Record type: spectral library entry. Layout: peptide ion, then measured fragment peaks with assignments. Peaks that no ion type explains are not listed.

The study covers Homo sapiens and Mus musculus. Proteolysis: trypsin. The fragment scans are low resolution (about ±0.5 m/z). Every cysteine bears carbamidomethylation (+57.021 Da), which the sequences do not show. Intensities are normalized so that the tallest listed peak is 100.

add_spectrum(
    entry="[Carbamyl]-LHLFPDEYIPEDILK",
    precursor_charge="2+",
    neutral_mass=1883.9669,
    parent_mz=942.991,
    peaks=[(294.09, 11, "b2"), (407.27, 25, "b3"), (488.34, 5, "y4"), (554.31, 31, "b4"), (555.42, 5, "b4 13C"), (714.44, 35, "y6"), (715.56, 14, "y6 13C"), (766.31, 4, "b6"), (865.27, 39, "y14²⁺"), (990.70, 7, "y8"), (1119.64, 9, "y9"), (1120.63, 7, "y9 13C"), (1171.51, 23, "b9"), (1172.62, 15, "b9 13C"), (1234.53, 9, "y10"), (1235.48, 5, "y10 13C"), (1331.81, 100, "y11"), (1332.76, 82, "y11 13C"), (1478.80, 47, "y12"), (1479.82, 36, "y12 13C"), (1592.01, 8, "y13"), (1592.98, 9, "y13 13C")]
)
Confidence: high